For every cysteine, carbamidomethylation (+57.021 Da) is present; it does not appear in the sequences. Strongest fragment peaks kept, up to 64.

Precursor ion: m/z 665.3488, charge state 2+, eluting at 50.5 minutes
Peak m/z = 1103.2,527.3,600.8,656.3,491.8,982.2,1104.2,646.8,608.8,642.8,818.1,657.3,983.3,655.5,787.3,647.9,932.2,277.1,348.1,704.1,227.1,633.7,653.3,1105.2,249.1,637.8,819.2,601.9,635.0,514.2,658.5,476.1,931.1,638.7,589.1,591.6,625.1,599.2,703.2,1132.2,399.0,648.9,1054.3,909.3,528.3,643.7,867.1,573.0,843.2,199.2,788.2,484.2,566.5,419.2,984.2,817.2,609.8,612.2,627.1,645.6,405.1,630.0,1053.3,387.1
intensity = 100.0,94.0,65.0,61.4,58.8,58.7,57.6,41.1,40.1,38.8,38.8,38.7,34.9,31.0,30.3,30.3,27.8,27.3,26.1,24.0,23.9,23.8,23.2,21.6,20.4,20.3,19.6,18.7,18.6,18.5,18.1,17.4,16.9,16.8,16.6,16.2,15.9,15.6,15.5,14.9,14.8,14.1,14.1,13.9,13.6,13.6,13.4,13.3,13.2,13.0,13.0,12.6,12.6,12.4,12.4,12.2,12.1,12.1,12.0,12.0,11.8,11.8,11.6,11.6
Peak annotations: 1103.2 y(10) | 656.3 precursor-H2O^2+ | 1104.2 y(10) 13C | 608.8 y(11)^2+ | 818.1 y(7) | 227.1 b(2) | 819.2 y(7) 13C | 476.1 y(4) | 931.1 y(8) | 589.1 y(5) | 703.2 y(6) | 399.0 b(4) | 1054.3 b(10) | 199.2 a(2) | 484.2 a(5) | 627.1 b(6) | 405.1 y(3)
Peptide: ILGDIDNLAEEK, 0.99
PTMs: none | Formula: C57H96N14O22 | Theoretical neutral mass: 1328.6824 Da | Intensity explained: 30% | Cleavages seen: 9 of 11 | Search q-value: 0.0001 | Observed mass: 1328.683 Da

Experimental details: The sample was digested using trypsin. How were the ions fragmented? By CID. Fragment masses are of low resolution, good to about 0.5 m/z.